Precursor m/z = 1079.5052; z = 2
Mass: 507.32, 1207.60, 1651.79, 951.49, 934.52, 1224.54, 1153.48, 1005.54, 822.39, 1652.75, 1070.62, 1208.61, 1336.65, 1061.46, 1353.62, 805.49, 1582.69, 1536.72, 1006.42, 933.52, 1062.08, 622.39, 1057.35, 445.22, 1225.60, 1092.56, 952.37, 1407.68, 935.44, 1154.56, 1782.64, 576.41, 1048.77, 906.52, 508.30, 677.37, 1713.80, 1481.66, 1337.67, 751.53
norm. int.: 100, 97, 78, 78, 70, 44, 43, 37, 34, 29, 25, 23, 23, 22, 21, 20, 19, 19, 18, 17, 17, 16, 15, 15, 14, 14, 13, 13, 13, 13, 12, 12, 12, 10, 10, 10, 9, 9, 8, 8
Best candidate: (tmt)-SQMTQEASDEAEDMK(tmt)
Certainty: 0.99
Chemical formula: C81[13C]8H146N20[15N]2O35S2
Theoretical neutral mass: 2156.9971 Da
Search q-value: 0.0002
From protein: Ankycorbin (RAI14, Q9P0K7)
Protein positions: 617-631
Species: Homo sapiens
Neutral mass: 2156.996 Da
Residues the ladder does not order: S1-Q2
Peaks accounted for:
- b2, 445.22
- y2, 507.32
- y2 13C, 508.30
- b3, 576.41
- y3, 622.39
- b4, 677.37
- y4, 751.53
- b5, 805.49
- y5, 822.39
- a6, 906.52
- y6-H2O, 933.52
- b6, 934.52
- b6 13C, 935.44
- y6, 951.49
- y6 13C, 952.37
- b7, 1005.54
- b7 13C, 1006.42
- parent-H2O(2+), 1070.62
- b8, 1092.56
- y8, 1153.48
- y8 13C, 1154.56
- b9, 1207.60
- b9 13C, 1208.61
- y9, 1224.54
- y9 13C, 1225.60
- b10, 1336.65
- b10 13C, 1337.67
- y10, 1353.62
- b11, 1407.68
- y11, 1481.66
- b12, 1536.72
- y12, 1582.69
- b13, 1651.79
- b13 13C, 1652.75
- y13, 1713.80
- b14, 1782.64

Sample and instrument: In terms of species, the sample is from Homo sapiens. Digestion: trypsin. The instrument in this experiment was Orbitrap Fusion; ions were fragmented by CID. Fragment masses are of low resolution, good to about 0.5 m/z.